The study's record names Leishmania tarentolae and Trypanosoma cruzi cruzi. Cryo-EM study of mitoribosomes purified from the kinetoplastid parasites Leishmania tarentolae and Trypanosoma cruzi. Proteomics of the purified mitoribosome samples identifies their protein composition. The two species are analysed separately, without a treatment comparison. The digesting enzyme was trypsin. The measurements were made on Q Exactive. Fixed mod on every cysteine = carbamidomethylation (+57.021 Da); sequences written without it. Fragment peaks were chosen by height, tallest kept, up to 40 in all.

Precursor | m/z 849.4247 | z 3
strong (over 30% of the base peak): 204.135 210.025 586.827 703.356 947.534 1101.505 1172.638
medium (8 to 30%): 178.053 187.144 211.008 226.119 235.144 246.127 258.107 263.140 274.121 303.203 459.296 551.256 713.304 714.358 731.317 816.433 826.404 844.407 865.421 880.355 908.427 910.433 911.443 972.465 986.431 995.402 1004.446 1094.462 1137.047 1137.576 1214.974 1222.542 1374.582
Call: LCPPSSSSSTLQEPQFQNVGVVGK
Match probability: 90%
Modifications: only the fixed ones; Elemental formula: C109H176N30O38S; Monoisotopic mass: 2545.2483 Da; Matched intensity: 39%; Bond coverage: 7 of 23; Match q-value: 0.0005; From protein: Uncharacterized protein (C3747_31g204, A0A2V2X3S7); Protein positions: 97-120; Taxon: Trypanosoma cruzi; Precursor neutral mass: 2545.252 Da; Residues whose order the peaks leave open: L1-C2, P3-T10, L11-E13, P14-Q15, F16-V19, G20-V21, G23-K24
Explained peaks: 204.135 is y2 +GK, 303.203 is y3 +V, 459.296 is y5 +GV, 947.534 is y9, 1172.638 is y11 +PQ, 586.827 is y11++, 274.121 is b2 +LC, 1004.446 is b10, 986.431 is b10-H2O, 246.127 is a2, 714.358 is internal-PQFQNV